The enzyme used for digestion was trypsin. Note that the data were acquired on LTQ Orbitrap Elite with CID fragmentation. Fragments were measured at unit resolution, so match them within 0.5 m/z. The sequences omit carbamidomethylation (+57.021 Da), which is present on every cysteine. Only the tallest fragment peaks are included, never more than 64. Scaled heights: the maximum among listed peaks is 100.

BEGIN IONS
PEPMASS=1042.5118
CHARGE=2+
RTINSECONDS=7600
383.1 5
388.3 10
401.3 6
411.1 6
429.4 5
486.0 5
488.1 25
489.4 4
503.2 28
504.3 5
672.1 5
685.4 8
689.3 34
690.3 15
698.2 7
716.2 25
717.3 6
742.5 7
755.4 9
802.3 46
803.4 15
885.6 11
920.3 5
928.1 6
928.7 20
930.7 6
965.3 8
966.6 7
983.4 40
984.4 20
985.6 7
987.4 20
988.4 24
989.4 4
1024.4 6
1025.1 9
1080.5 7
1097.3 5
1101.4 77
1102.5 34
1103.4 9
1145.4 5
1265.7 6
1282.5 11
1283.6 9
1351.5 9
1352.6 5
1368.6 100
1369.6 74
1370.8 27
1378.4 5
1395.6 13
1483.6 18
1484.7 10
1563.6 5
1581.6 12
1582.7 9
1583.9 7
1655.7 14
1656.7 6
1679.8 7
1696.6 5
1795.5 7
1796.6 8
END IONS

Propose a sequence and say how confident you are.
DISLGDDPGINGQLWDVNR (confidence 0.99)

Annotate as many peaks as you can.
388.3 y3, 503.2 y4, 689.3 y5, 802.3 y6, 987.4 y8, 1101.4 y9, 1368.6 y12, 1483.6 y13, 1655.7 y15, 928.7 y17++, 429.4 b4, 716.2 b7, 983.4 b10, 1097.3 b11, 1282.5 b13, 1395.6 b14, 1696.6 b16, 1351.5 y12-NH3, 411.1 b4-H2O, 698.2 b7-H2O, 965.3 b10-H2O, 1080.5 b11-NH3, 1563.6 b15-H2O, 1679.8 b16-NH3, 1581.6 b15 or y14-NH3, 504.3 y4 isotope, 690.3 y5 isotope, 717.3 b7 isotope, 803.4 y6 isotope, 984.4 b10 isotope, 1102.5 y9 isotope, 1283.6 b13 isotope, 1352.6 y12-NH3 isotope, 1369.6 y12 isotope, 1484.7 y13 isotope, 1656.7 y15 isotope

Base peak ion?
The identity of the m/z 1368.6 peak is y12: the last 12 residues (PGINGQLWDVNR), charge 1+.

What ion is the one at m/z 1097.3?
m/z 1097.3, ion b11, the first 11 residues (DISLGDDPGIN), charge 1+.

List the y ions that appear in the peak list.
y3, y4, y5, y6, y8, y9, y12, y13, y15 and y17.